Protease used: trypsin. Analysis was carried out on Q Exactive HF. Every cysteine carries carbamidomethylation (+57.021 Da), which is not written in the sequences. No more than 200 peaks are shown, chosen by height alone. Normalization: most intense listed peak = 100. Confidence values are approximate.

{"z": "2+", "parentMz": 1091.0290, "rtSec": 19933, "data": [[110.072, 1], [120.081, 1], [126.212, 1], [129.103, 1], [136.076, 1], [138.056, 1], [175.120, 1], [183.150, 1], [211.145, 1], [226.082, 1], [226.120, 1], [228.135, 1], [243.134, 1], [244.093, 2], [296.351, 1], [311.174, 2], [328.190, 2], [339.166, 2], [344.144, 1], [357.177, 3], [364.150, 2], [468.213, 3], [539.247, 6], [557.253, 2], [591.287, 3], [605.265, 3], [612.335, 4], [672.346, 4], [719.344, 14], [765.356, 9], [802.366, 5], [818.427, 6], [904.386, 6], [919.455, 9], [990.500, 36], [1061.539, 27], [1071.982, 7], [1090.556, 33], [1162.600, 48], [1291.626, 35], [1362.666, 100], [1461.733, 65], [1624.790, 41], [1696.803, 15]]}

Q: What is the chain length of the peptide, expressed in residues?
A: The peptide has 19 residues.

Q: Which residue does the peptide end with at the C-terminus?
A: Arginine (R).

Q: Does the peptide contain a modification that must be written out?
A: No modification to report.

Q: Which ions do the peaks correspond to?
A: 1362.666 y(12), 1461.733 y(13), 1162.600 y(10), 1624.790 y(14), 990.500 y(8), 1291.626 y(11), 1061.539 y(9), 719.344 y(5), 919.455 y(7), 818.427 y(6), 539.247 b(5)-H2O, 802.366 b(7)-NH3, 591.287 y(4), 357.177 b(3), 468.213 b(4)-H2O, 364.150 int(EAY), 557.253 b(5), 339.166 b(3)-H2O, 244.093 b(2), 226.082 b(2)-H2O, 175.120 y(1), 228.135 int(NL), 243.134 int(LE), 136.076 immonium Y

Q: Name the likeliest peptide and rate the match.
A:
- ENLEAYVAETAATVQEWTR, probability 99%

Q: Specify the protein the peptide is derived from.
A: Putative transmembrane protein (BN1205_060200, B9Q6H9, Toxoplasma gondii), residues 152 to 170.

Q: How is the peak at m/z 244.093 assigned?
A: The identity of the m/z 244.093 peak is b(2): the first 2 residues (EN), charge 1+.

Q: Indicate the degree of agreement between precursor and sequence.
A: Referenced to the computed m/z of 1091.0266, the error is +2.2 ppm.

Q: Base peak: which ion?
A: The ion y(12) accounts for m/z 1362.666: the last 12 residues (AETAATVQEWTR), charge 1+.